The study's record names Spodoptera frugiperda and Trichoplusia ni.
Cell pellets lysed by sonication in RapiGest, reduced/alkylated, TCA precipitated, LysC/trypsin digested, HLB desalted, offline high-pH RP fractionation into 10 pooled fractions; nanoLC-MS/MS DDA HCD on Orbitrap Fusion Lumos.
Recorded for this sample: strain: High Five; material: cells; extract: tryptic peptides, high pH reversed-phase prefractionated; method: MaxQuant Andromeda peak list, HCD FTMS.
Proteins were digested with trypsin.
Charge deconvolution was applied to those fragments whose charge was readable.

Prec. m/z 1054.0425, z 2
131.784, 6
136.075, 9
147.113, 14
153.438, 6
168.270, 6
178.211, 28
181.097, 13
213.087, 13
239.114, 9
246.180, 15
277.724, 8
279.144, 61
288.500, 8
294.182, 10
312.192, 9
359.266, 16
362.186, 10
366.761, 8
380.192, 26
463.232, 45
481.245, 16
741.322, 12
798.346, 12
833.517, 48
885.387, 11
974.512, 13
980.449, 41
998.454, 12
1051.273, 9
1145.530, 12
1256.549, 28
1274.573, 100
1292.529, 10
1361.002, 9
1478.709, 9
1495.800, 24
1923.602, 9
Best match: [Acetyl]-VHTTMEGSLFEPTLYIVK
Confidence: weak, 50%
Close rivals: [Acetyl]-VHTTMEGSLFEPTLYLVK [weak, 50%]
Mass alone cannot separate the I and L versions.
Neutral mass: 2106.070 Da
Peak identities under the best match: 136.075 imm. Y | 147.113 y1 | 239.114 internal-HT | 246.180 y2 | 279.144 b2 | 294.182 internal-PTL-18 | 312.192 internal-PTL | 359.266 y3 | 362.186 b3-18 | 380.192 b3 | 463.232 b4-18 | 481.245 b4 | 741.322 b6 | 798.346 b7 | 833.517 y7 | 885.387 b8 | 974.512 y17-18(2+) | 980.449 b9-18 | 998.454 b9 | 1145.530 b10 | 1256.549 b11-18 | 1274.573 b11 | 1495.800 y13